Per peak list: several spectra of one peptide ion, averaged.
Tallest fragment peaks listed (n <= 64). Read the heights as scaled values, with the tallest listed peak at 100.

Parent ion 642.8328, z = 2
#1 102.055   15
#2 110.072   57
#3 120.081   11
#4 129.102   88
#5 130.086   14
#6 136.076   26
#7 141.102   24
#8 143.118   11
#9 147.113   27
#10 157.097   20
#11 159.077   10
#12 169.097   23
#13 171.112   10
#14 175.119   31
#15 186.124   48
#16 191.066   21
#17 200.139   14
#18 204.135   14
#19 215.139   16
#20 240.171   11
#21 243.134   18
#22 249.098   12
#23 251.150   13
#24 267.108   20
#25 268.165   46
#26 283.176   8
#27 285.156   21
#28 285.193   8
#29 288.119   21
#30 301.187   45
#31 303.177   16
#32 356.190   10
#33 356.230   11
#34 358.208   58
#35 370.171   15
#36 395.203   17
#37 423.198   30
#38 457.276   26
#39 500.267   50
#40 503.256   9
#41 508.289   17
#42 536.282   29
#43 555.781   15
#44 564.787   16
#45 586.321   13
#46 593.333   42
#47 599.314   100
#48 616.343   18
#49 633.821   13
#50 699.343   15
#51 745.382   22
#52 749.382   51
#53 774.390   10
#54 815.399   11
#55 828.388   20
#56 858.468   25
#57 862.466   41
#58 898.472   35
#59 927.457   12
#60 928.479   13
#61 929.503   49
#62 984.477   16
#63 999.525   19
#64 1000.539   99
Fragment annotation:
147.113 y1
204.135 y2
301.187 y3
358.208 y4
457.276 y5
586.321 y6
749.382 y7
862.466 y8
999.525 y9
500.267 y9 2+
564.787 y10 2+
157.097 b2
423.198 b4
536.282 b5
699.343 b6
828.388 b7
927.457 b8
984.477 b9
130.086 y1-NH3
186.124 y2-H2O
283.176 y3-H2O
555.781 y10-H2O 2+
129.102 a2
395.203 a4
508.289 a5
633.821 precursor-H2O 2+
249.098 internal EH-H2O
251.150 internal HL
267.108 internal EH
102.055 imm. E
110.072 imm. H
136.076 imm. Y
Sequence: GVEHLYEVGPGK (confidence 0.99)
Modifications: none
Elemental formula: C58H89N15O18
Calculated monoisotopic mass: 1283.6510 Da
Explained intensity: 52%
Cleavages seen: 10 of 11
Organism: Escherichia coli

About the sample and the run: Sample from Escherichia coli. Peptide fragmentation: HCD.